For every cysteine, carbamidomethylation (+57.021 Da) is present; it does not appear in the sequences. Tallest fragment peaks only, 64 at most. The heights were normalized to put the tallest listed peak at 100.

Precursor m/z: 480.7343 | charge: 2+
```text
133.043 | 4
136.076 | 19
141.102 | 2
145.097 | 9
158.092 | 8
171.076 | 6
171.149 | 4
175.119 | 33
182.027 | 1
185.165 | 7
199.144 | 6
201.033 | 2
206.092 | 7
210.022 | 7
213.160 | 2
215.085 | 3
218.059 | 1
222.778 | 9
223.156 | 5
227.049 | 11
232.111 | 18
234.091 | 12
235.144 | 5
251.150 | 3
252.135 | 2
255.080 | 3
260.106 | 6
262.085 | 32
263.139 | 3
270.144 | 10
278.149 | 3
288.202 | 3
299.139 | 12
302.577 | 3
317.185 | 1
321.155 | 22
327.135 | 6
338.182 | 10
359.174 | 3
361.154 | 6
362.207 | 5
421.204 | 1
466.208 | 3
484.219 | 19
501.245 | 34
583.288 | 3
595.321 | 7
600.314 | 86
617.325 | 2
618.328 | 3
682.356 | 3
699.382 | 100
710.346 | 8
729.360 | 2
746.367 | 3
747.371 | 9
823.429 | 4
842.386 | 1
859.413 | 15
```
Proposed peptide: TCVVYYR (99%)
Modifications: only the fixed ones
Precursor mass error: +0.6 ppm
Cleavages seen: 6 of 6
Protein match: 1,4-alpha-glucan-branching enzyme 1, chloroplastic/amyloplastic (KK1_030562, A0A151RZ06)
Measured neutral mass: 959.454 Da
Peak labels: imm. C(cam) (133.043) | imm. Y (136.076) | y1-NH3 (158.092) | int. VV-CO (171.149) | y1 (175.119) | int. VV (199.144) | int. CV-CO (232.111) | a2 (234.091) | int. VY-CO (235.144) | int. CV (260.106) | b2 (262.085) | int. VY (263.139) | int. YY-CO (299.139) | y2-NH3 (321.155) | int. YY (327.135) | y2 (338.182) | int. CVV (359.174) | b3 (361.154) | int. VVY (362.207) | y3-NH3 (484.219) | y3 (501.245) | y4-NH3 (583.288) | y4 (600.314) | y5-NH3 (682.356) | y5 (699.382) | y6-NH3 (842.386) | y6 (859.413)

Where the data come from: The sample material stems from Cajanus cajan. Sample conditions: material: leaf. The proteins were cleaved with trypsin. Data acquired on Q Exactive HF.